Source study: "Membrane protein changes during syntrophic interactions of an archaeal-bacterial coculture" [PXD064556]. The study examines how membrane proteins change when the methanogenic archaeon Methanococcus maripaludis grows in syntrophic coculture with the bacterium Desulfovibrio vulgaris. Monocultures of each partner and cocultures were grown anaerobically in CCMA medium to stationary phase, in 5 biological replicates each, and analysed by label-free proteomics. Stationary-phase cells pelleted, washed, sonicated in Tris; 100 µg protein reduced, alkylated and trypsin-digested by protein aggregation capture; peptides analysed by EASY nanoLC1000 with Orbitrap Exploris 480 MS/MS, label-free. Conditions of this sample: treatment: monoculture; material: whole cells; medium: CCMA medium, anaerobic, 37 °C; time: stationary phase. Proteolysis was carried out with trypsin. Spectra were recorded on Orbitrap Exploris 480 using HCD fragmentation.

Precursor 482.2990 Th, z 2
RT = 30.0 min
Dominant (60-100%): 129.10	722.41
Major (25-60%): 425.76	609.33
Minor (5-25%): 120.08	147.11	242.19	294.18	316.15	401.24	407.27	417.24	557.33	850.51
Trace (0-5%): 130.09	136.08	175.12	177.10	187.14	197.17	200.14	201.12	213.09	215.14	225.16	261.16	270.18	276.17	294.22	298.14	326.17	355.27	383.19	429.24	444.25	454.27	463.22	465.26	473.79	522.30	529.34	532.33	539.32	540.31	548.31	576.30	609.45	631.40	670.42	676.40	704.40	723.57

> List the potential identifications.
IKISDIFK
Conf.: secure, 99%

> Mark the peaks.
imm F (120.08) | y1-H2O (129.10) | y1-NH3 (130.09) | y1 (147.11) | int(IS) (201.12) | b2-NH3 (225.16) | b2 (242.19) | int(IF) (261.16) | y2-H2O (276.17) | y2 (294.18) | int(ISD-H2O) (298.14) | int(ISD) (316.15) | b3 (355.27) | y3 (407.27) | y7-NH3^2 (417.24) | y7^2 (425.76) | int(ISDI) (429.24) | int(KISD) (444.25) | int(SDIF) (463.22) | precursor-NH3^2 (473.79) | y4 (522.30) | a5 (529.34) | b5-H2O (539.32) | b5-NH3 (540.31) | b5 (557.33) | y5 (609.33) | b6 (670.42) | y6-H2O (704.40) | y6 (722.41) | y7 (850.51)

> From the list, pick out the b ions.
b2, b3, b5 and b6.